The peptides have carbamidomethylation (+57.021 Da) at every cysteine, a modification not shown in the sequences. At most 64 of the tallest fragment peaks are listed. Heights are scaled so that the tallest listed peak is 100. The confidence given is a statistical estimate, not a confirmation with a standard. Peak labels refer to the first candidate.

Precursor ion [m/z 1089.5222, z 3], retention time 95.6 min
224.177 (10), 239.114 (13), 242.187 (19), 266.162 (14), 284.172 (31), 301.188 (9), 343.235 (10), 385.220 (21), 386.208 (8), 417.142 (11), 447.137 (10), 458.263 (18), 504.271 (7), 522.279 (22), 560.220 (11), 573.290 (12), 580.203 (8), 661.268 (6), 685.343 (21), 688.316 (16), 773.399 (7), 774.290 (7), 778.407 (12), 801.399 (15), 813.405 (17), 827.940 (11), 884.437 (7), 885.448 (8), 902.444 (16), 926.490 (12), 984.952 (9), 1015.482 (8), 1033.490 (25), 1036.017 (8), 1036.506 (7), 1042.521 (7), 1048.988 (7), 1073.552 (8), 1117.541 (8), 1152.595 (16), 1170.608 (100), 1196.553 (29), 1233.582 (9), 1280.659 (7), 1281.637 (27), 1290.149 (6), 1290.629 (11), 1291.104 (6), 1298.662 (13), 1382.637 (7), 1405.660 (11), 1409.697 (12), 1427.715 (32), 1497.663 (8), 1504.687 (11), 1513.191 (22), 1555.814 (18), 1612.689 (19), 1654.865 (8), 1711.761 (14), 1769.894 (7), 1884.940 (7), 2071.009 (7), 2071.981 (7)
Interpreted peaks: 284.172 (y2) | 385.220 (y3) | 522.279 (y4) | 685.343 (y5) | 813.405 (y6) | 926.490 (y7) | 1073.552 (y8) | 1170.608 (y9) | 1298.662 (y10) | 1427.715 (y11) | 1555.814 (y12) | 778.407 (y12^2) | 1654.865 (y13) | 827.940 (y13^2) | 1769.894 (y14) | 885.448 (y14^2) | 1884.940 (y15) | 2071.009 (y16) | 1036.017 (y16^2) | 1117.541 (y17^2) | 1233.582 (y19^2) | 1513.191 (y24^2) | 242.187 (b2) | 343.235 (b3) | 458.263 (b4) | 573.290 (b5) | 688.316 (b6) | 801.399 (b7) | 902.444 (b8) | 1033.490 (b9) | 1196.553 (b10) | 1382.637 (b11) | 1497.663 (b12) | 1612.689 (b13) | 1711.761 (b14) | 984.952 (b16^2) | 1048.988 (b17^2) | 266.162 (y2-H2O) | 504.271 (y4-H2O) | 1152.595 (y9-H2O) | 1280.659 (y10-H2O) | 1281.637 (y10-NH3) | 1409.697 (y11-H2O) | 1504.687 (y24-NH3^2) | 224.177 (b2-H2O) | 884.437 (b8-H2O) | 1015.482 (b9-H2O) | 239.114 (int. HT) | 417.142 (int. WDD) | 447.137 (int. TDDD) | 580.203 (int. YWDD)
Leading candidate: KITDDDLTMYWDDVKEQPFLQYHTHK
How sure: very strong
Calculated mass: 3265.5390 Da
Order taken from the database: K1-I2, H25-K26

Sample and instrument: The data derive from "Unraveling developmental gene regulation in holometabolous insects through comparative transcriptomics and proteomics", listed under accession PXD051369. Species of origin: Bombyx mori. The sample: material: whole animal; time: egg, freshly laid (white); stage: egg. For digestion, trypsin was used. The peptide ions were fragmented by HCD; the mass spectrometer was Orbitrap Exploris 480.